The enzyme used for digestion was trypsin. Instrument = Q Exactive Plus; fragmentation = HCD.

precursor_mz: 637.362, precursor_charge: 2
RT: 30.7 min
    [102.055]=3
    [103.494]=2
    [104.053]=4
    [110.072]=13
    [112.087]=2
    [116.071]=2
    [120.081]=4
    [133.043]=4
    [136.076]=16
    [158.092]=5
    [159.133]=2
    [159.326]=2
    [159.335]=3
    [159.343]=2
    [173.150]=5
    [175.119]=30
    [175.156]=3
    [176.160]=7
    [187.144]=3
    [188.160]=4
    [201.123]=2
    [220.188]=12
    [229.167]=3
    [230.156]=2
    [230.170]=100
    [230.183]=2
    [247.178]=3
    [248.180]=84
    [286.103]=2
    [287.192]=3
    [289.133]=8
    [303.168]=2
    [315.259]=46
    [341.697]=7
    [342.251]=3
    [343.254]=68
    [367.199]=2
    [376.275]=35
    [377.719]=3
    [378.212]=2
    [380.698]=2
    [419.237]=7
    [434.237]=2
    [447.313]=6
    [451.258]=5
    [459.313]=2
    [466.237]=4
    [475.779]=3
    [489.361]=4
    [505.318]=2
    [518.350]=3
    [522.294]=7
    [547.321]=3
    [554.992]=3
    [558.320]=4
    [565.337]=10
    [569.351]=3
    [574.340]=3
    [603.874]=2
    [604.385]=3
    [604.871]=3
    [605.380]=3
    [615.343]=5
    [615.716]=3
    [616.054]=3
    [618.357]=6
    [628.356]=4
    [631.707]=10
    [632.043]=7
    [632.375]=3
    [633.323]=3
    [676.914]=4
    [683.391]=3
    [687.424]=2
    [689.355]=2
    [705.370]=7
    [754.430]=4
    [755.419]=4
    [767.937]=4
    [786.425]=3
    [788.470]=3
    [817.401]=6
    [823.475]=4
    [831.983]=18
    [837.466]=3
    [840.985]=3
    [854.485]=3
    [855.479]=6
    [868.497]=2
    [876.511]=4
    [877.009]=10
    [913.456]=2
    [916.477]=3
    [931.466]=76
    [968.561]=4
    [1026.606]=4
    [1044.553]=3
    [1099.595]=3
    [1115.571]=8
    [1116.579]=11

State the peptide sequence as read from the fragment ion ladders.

The 2+ precursor at m/z 637.362 corresponds to a neutral mass of 1272.709 Da.

y fragments, read from the C-terminus, starting with one water and one proton (19.018):
y1 175.119: +156.101 = R
y? 705.370: +530.251 = an unresolved gap
y? 931.466: +226.096 = a gap, perhaps E + P
From the end of the y ladder to the whole peptide (MH+): 342.25 = L/I with the terminal +229.16

For the b series, read from the N-terminus and start from a proton (1.007):
b1 343.254: +342.247 = L/I with the terminal +229.16
b3 569.351: +226.097 = a gap, perhaps E + P
b4 683.391: +114.040 = N
b5 754.430: +71.039 = A
b6 855.479: +101.049 = T
b7 968.561: +113.082 = L/I
b8 1099.595: +131.034 = M
Whole peptide (MH+, less water) minus the last b ion: 156.11 = R

Together the steps give [TMT6plex]-L{226.097}NATLMR, with each open stretch written as its mass. Leu and Ile weigh the same, so both are written L.

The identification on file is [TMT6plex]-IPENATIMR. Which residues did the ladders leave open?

The gap of 226.097 is PE, calculated 226.095.
Calculated mass 1272.706 Da; observed 1272.709 Da.

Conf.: 0.99
Annotation:
102.055	immonium E
104.053	immonium M
112.087	immonium R-NH3
158.092	y1-NH3
175.119	y1
230.170	tag ion
289.133	y2-NH3
315.259	a1
343.254	b1
466.237	y8^2
569.351	b3
628.356	prec-H2O^2
683.391	b4
705.370	y6
754.430	b5
837.466	b6-H2O
855.479	b6
913.456	y8-H2O
931.466	y8
968.561	b7
1099.595	b8